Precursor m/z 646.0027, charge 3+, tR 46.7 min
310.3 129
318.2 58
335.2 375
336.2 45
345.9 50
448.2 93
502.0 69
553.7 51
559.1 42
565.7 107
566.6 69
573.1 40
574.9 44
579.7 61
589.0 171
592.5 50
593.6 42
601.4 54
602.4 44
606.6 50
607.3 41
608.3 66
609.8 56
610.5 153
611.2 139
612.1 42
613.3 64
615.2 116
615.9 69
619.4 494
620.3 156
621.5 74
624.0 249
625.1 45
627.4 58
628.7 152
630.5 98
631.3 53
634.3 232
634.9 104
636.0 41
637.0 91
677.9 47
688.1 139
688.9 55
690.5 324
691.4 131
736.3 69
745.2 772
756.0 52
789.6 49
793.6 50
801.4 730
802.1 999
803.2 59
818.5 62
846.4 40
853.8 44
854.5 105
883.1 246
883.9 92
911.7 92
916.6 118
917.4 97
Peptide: NGYLDEQQRAAAPAIYR [high]
Mods: none
Elemental formula: C84H130N26O27
Calculated monoisotopic mass: 1934.9599 Da
Precursor mass error: +13.6 ppm
Intensity explained: 45%
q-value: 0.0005
Fragment annotation:
310.3  y5²⁺
335.2  b3
448.2  b4
559.1  y10²⁺
619.4  y5
620.3  y5 iso1
624.0  b11²⁺
690.5  y6
691.4  y6 iso1
745.2  y13²⁺
801.4  y14²⁺
883.1  y15²⁺
911.7  y16²⁺

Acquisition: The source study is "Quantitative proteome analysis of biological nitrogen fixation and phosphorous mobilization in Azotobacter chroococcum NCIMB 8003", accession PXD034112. Experimental condition: organism: Azotobacter chroococcum; strain: NCIMB 8003; material: cells. Digestion: trypsin. Precursors were fragmented using CID; instrument: Orbitrap Fusion. Fragments were measured at unit resolution, so match them within 0.5 m/z.